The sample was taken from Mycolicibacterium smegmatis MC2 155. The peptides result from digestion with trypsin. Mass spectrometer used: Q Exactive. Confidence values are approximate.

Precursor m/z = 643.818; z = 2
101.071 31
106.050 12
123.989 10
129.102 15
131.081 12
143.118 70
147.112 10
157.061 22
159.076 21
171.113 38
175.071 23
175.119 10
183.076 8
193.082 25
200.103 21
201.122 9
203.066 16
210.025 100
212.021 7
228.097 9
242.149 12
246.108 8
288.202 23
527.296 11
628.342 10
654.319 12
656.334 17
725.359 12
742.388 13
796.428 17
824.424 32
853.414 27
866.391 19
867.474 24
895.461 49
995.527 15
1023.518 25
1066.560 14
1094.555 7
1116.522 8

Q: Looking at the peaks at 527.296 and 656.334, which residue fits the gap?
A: Between the peaks lies a gap of 129.038, matching glutamate (E), for which the residue mass is 129.043.

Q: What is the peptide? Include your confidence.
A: AVAEREPAAQASS (secure, 99%)

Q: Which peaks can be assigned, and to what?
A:
101.071 → imm Q
106.050 → y1
131.081 → internal AS-28
143.118 → a2
159.076 → internal AS
171.113 → b2
175.071 → y2-18
193.082 → y2
200.103 → internal AQ
242.149 → b3
246.108 → y3-18
527.296 → b5
628.342 → a6
656.334 → b6
796.428 → a8
824.424 → b8
895.461 → b9
995.527 → a10
1023.518 → b10
1066.560 → a11
1094.555 → b11
1116.522 → y11